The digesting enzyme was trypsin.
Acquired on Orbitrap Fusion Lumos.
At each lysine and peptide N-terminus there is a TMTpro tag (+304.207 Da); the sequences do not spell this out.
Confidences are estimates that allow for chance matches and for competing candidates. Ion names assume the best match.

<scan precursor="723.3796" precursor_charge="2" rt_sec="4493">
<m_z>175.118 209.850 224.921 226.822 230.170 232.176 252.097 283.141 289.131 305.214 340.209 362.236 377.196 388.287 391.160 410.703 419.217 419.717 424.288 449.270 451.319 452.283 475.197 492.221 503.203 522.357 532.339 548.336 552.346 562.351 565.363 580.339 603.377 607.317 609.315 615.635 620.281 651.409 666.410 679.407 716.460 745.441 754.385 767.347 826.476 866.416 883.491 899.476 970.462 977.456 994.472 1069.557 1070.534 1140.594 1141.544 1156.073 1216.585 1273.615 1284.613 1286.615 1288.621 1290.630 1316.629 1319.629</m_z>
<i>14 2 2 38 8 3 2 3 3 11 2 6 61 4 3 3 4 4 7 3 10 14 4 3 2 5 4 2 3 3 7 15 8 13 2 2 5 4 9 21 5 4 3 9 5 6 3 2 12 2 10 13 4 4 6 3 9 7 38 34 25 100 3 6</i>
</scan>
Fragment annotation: {"y1": 175.118, "y2-17": 289.131, "tag ion": 305.214, "y3": 377.196, "internal-FGAD": 391.160, "a1": 424.288, "b1": 452.283, "y4-17": 475.197, "y4": 492.221, "a2": 552.346, "b2": 580.339, "y6": 620.281, "a3": 651.409, "b3": 679.407, "y7": 767.347, "b4": 826.476, "y8": 866.416, "b5": 883.491, "y9-17": 977.456, "y9": 994.472, "b7": 1069.557, "b8": 1140.594}
Top candidate: FQVFGADAMR (99%)
Formula: C59[13C]7H101N15[15N]2O17S
Theoretical neutral mass: 1444.7458 Da
Precursor error: -0.8 ppm
Intensity explained: 35%
Residues the ladder does not order: none
Further peaks fit a co-eluting peptide: GMNFTDVATQMTNK, charge 3, m/z 722.71; its peaks: y1 451.319, y2 565.363, b3 607.317, y3 666.410, b4 754.385, b6 970.462